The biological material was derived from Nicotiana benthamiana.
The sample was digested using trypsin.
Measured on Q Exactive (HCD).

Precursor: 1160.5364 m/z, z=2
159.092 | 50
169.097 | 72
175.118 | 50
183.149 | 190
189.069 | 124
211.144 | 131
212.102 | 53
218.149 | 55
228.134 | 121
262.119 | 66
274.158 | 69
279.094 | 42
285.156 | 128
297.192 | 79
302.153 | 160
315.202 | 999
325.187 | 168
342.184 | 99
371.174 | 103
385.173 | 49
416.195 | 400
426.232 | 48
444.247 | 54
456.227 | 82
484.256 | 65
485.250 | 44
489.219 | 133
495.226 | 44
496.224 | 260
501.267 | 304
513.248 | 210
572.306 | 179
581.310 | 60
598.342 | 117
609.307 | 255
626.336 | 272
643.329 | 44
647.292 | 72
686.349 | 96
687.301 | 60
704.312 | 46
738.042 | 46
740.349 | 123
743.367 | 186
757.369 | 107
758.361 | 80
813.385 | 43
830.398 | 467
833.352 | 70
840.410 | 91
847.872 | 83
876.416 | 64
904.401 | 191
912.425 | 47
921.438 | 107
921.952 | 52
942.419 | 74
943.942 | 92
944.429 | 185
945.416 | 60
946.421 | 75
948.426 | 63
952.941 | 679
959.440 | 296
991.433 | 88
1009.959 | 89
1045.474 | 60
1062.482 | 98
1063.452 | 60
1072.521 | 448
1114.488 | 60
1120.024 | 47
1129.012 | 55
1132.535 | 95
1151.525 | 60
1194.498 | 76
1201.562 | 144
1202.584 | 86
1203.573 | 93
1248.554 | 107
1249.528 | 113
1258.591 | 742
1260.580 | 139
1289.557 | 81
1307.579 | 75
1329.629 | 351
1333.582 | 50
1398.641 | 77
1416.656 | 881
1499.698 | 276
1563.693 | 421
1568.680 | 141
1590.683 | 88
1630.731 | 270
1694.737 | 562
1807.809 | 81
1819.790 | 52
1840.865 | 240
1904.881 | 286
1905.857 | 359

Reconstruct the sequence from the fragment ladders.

The neutral mass is 2319.058 Da for the 2+ precursor at m/z 1160.5364.

y-ion series, C-terminus onward, starting at 19.018 (water plus a proton):
y2 218.149: +199.131 = a mass that would fit A + K
y3 315.202: +97.053 = P
y4 444.247: +129.045 = E
y5 501.267: +57.020 = G
y6 572.306: +71.039 = A
y7 686.349: +114.043 = N
y8 743.367: +57.018 = G
y9 830.398: +87.031 = S
y10 959.440: +129.042 = E
y11 1072.521: +113.081 = L/I
y12 1201.562: +129.041 = E
y13 1258.591: +57.029 = G
y14 1329.629: +71.038 = A
y15 1416.656: +87.027 = S
y16 1563.693: +147.037 = M(+15.99)
y17 1694.737: +131.044 = M
y18 1807.809: +113.072 = L/I
y19 1904.881: +97.072 = P
Subtracting the last y ion from MH+: 415.18 = a gap, not read here

We read the b series from the N-terminus, starting from a proton (1.007):
b2 189.069: +188.062 = a mass that would fit G + M, or S + T
b3 302.153: +113.084 = L/I
b4 416.195: +114.042 = N
b5 513.248: +97.053 = P
b6 626.336: +113.088 = L/I
b7 757.369: +131.033 = M
b8 904.401: +147.032 = M(+15.99)
b9 991.433: +87.032 = S
b10 1062.482: +71.049 = A
b 1248.554: +186.072 = a mass that would fit W, or A + D, or E + G

These steps get as far as [188.062]LNPLMM[Oxidation]SAGELESGNAGEP[199.131], leaving the gaps open. Mass does not tell L from I, so L stands for either.

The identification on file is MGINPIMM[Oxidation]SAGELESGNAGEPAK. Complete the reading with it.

MG weighs 188.062, for the gap of 188.062.
AK weighs 199.132, for the gap of 199.131.
Peptide mass: 2319.055 Da (calculated).

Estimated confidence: 99%
Fragment ions:
- internal PA, 169.097
- internal PI-CO, 183.149
- b2, 189.069
- internal PI, 211.144
- internal NP, 212.102
- y2, 218.149
- internal IN, 228.134
- a3, 274.158
- internal GIN, 285.156
- y3-H2O, 297.192
- b3, 302.153
- y3, 315.202
- internal INP, 325.187
- internal PIM, 342.184
- b4, 416.195
- y4-H2O, 426.232
- y4, 444.247
- internal NPIM, 456.227
- a5, 485.250
- internal PIMM[Oxidation], 489.219
- b5-NH3, 496.224
- y5, 501.267
- b5, 513.248
- y6, 572.306
- b6-NH3, 609.307
- b6, 626.336
- internal PIMM[Oxidation]SA, 647.292
- y7, 686.349
- b7-NH3, 740.349
- y8, 743.367
- b7, 757.369
- y9-NH3, 813.385
- y9, 830.398
- b8-CH4SO, 840.410
- y17 2+, 847.872
- a8, 876.416
- b8, 904.401
- y10-NH3, 942.419
- y19-H2O 2+, 943.942
- y19-NH3 2+, 944.429
- y19 2+, 952.941
- y10, 959.440
- b9, 991.433
- y20 2+, 1009.959
- b10, 1062.482
- y11, 1072.521
- parent-H2O 2+, 1151.525
- y12, 1201.562
- b12, 1248.554
- y13, 1258.591
- y14, 1329.629
- y15-H2O, 1398.641
- y15, 1416.656
- y16-CH4SO, 1499.698
- y16, 1563.693
- y17-CH4SO, 1630.731
- y17, 1694.737
- y18, 1807.809
- b18, 1819.790
- y19-CH4SO, 1840.865
- y19, 1904.881